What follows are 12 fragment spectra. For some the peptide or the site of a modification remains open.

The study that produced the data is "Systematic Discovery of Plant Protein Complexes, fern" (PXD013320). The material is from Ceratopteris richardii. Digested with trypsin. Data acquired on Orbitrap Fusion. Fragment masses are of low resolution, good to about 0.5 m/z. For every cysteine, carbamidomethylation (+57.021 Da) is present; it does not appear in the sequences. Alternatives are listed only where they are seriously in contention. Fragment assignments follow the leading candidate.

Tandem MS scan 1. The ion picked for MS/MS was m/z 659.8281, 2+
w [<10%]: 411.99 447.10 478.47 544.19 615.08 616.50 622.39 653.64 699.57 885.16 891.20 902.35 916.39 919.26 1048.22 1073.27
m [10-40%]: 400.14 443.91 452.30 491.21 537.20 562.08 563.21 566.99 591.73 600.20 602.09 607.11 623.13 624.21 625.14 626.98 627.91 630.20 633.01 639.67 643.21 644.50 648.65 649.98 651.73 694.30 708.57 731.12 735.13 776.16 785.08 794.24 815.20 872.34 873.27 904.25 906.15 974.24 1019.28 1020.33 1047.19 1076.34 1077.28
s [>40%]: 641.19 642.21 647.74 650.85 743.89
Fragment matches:
400.14,y3 +QPR
600.20,y5 +SI
815.20,y8 +GSA
872.34,y9 +G
1019.28,y10 +F
1076.34,y11 +G
447.10,b4
919.26,b10
544.19,b6-NH3
630.20,b7-H2O
902.35,b10-NH3
650.85,p-H2O(2+)
873.27,y9 13C
1020.33,y10 13C
1077.28,y11 13C
Likeliest peptide: NQGFGGSASIQPR
Probability correct: 99%

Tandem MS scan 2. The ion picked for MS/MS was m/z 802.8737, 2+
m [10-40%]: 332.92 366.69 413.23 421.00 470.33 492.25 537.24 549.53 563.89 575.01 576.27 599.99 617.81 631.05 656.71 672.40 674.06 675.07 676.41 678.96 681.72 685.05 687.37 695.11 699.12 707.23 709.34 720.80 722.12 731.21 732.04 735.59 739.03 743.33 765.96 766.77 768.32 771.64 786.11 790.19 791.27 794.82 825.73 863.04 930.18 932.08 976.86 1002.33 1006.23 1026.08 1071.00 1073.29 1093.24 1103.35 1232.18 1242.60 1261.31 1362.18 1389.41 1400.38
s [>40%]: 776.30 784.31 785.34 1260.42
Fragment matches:
332.92,y3 +VSK
575.01,y6 +NGA
1260.42,y13
1389.41,y14 +E
695.11,y14(2+)
599.99,b6
768.32,b8-H2O
1261.31,y13 13C
Likeliest peptide: NTEPSASVDENGAVSK
Probability correct: 90%

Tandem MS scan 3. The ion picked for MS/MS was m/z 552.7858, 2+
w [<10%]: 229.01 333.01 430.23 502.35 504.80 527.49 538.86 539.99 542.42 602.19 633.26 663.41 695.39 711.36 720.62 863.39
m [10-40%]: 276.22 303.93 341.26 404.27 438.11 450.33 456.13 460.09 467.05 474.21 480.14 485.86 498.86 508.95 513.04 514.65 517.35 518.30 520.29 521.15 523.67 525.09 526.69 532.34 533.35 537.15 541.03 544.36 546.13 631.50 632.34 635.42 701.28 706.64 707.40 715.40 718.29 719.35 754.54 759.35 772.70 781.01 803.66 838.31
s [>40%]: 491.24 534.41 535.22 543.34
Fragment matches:
276.22,y2 +TR
333.01,y3 +G
404.27,y4 +A
532.34,y5 +Q
631.50,y6 +V
718.29,y7 +S
474.21,b5
701.28,b7 +VQ
456.13,b5-H2O
543.34,p-H2O(2+)
Likeliest peptide: EGSLSVQAGTR
Probability correct: 99%

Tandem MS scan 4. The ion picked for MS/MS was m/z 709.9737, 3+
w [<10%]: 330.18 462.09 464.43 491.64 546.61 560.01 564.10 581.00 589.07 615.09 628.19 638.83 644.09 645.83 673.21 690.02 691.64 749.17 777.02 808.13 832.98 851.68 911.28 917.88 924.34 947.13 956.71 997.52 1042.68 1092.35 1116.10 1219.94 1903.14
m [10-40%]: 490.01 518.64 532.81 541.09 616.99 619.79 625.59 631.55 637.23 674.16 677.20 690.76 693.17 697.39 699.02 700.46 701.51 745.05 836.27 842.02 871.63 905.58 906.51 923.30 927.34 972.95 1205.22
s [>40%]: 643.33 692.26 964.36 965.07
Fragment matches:
749.17,y6
836.27,y7 +S
923.30,y8 +S
462.09,y8(2+)
541.09,y10(2+) +SA
808.13,y15(2+)
964.36,y18(2+) +PDT
615.09,b6
1205.22,b12
690.02,b14(2+) +SS
917.88,b18-H2O(2+)
532.81,y4 or y10-NH3(2+)
924.34,y8 13C
Likeliest peptide: TVPDTTTDTDSASSESQEEK
Probability correct: 90%

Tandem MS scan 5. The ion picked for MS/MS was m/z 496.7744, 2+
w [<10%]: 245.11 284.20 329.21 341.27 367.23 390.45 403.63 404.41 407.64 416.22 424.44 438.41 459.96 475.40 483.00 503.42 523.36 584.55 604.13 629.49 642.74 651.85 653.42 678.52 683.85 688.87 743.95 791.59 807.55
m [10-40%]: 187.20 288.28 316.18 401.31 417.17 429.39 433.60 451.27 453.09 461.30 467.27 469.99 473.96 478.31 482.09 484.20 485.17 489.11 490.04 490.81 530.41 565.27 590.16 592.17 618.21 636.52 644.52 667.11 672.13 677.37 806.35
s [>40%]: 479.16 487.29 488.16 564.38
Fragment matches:
288.28,y2 +LR
401.31,y3 +I
564.38,y4 +Y
677.37,y5 +L
806.35,y6 +E
187.20,b2 +DA
316.18,b3 +E
429.39,b4 +L
592.17,b5 +Y
488.16,p-H2O(2+)
565.27,y4 13C
678.52,y5 13C
Likeliest peptide: DAELYILR
Probability correct: 99%

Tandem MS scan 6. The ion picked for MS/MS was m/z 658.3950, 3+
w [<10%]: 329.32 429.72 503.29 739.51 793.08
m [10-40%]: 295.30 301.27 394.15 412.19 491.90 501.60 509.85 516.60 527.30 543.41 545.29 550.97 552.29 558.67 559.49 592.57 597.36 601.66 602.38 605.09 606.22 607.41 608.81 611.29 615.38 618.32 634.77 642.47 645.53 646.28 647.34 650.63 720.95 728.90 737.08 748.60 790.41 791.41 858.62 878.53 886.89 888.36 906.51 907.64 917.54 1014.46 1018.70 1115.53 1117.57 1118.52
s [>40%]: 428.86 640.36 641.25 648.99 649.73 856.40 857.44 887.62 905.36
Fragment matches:
646.28,y5
856.40,y7 +PL
428.86,y7(2+)
558.67,y15(3+)
886.89,y16(2+) +V
527.30,b5
905.36,b9
1018.70,b10 +L
509.85,b10(2+)
1117.57,b11 +V
559.49,b11(2+)
720.95,b14(2+) +PLI
606.22,b6-H2O
857.44,y7 13C
906.51,b9 13C
1118.52,b11 13C
Likeliest peptide: SIVVKPPPSLVPLIEEQK
Probability correct: 90%

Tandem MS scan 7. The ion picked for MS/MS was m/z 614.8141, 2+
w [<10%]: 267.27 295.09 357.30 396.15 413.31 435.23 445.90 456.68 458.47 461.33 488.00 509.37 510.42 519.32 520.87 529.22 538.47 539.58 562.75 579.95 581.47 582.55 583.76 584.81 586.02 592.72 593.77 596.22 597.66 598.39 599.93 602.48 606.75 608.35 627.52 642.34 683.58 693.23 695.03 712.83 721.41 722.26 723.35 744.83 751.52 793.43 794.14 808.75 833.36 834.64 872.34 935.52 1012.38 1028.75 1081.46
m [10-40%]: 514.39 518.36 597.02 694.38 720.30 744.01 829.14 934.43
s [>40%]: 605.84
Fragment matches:
461.33,y4
518.36,y5 +G
720.30,y7 +TT
833.36,y8 +L
934.43,y9 +T
1081.46,y10 +F
295.09,b2 +FF
396.15,b3 +T
509.37,b4 +L
693.23,b6-H2O
605.84,p-H2O(2+)
519.32,y5 13C
721.41,y7 13C
935.52,y9 13C
Likeliest peptide: FFTLTTGANEK
Probability correct: 99%

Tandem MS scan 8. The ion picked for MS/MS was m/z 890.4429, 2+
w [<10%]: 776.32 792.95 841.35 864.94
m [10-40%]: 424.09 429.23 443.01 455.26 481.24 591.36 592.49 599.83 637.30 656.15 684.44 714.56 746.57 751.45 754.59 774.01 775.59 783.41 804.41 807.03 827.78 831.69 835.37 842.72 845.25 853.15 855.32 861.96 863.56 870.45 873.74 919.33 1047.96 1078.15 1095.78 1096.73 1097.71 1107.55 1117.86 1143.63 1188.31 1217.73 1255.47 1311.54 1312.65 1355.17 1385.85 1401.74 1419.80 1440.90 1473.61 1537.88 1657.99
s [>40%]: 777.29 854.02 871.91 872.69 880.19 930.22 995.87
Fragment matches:
637.30,y5
751.45,y6 +N
880.19,y7 +E
995.87,y8 +D
1311.54,y11 +SQT
1440.90,y12 +E
777.29,y13(2+) +L
684.44,b6
1143.63,b10
1419.80,b12 +YL
863.56,y7-NH3
1401.74,b12-H2O
1312.65,y11 13C
Likeliest peptide: LILESQTDENYLADR
Probability correct: 99%

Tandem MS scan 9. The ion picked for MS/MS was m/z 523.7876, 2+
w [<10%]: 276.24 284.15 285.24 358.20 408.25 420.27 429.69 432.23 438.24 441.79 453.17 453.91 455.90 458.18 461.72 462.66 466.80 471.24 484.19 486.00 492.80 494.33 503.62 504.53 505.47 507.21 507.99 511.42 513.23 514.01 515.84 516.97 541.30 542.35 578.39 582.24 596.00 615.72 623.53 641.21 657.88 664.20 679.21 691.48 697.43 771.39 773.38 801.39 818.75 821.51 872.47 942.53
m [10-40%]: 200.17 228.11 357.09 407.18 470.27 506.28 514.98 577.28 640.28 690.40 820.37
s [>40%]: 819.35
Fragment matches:
276.24,y2 +TR
407.18,y3 +M
506.28,y4 +V
577.28,y5 +A
690.40,y6 +I
819.35,y7 +E
466.80,y8(2+) +I
228.11,b2 +NI
357.09,b3 +E
470.27,b4 +I
541.30,b5 +A
640.28,b6 +V
771.39,b7 +M
872.47,b8 +T
801.39,y7-H2O
453.17,b4-NH3
200.17,a2
514.98,p-H2O(2+)
358.20,b3 13C
408.25,y3 13C
471.24,b4 13C
507.21,y4 13C
542.35,b5 13C
578.39,y5 13C
641.21,b6 13C
691.48,y6 13C
820.37,y7 13C
Likeliest peptide: NIEIAVMTR
Probability correct: 99%

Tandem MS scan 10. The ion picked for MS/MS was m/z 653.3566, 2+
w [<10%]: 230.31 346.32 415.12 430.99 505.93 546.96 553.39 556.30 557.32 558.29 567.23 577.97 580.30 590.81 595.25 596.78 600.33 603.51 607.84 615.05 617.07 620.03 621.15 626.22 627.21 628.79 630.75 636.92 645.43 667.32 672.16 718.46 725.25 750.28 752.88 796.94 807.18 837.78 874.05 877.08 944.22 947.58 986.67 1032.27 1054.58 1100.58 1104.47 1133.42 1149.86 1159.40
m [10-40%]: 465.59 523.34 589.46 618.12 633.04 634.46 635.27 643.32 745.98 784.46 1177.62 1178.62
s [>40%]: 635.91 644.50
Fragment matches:
346.32,y3 +AQK
556.30,y5 +PL
784.46,y7 +VE
947.58,y8 +Y
1177.62,y10 +TE
589.46,y10(2+)
230.31,b2 +KT
750.28,b6
667.32,y6-H2O
644.50,p-H2O(2+)
1178.62,y10 13C
Likeliest peptide: KTEYVEPLAQK
Probability correct: 90%

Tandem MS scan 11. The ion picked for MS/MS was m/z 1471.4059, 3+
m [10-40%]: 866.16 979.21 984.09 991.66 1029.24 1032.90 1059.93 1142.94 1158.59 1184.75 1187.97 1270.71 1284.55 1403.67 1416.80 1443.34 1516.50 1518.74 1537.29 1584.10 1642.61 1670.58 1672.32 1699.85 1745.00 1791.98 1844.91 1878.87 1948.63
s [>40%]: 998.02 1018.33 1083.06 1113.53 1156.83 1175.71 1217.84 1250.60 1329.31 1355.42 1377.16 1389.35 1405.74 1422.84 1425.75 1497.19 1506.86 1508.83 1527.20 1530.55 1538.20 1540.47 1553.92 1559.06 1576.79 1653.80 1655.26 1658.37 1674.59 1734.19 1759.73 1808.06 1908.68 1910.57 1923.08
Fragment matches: nothing assigned
Likeliest peptide: unknown

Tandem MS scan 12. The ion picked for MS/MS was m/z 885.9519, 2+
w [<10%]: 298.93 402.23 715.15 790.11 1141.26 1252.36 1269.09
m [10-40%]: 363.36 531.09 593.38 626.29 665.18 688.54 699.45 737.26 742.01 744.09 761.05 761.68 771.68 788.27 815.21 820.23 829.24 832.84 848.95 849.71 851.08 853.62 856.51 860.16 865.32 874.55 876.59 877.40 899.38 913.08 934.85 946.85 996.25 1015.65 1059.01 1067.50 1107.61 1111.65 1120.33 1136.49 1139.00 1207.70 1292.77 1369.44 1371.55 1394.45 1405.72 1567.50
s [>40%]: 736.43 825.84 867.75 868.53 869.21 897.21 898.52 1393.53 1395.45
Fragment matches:
402.23,y4
699.45,y7 +PTV
897.21,y9 +PT
996.25,y10 +V
1067.50,y11 +A
1393.53,y14 +PTQ
761.68,y15(2+) +E
1369.44,b13
1252.36,b12-H2O
876.59,p-H2O(2+)
1394.45,y14 13C
Likeliest peptide: M(ox)TEPTQAVPTPTVSPAK
Probability correct: 75%
Also possible: none of these (prob. 25%)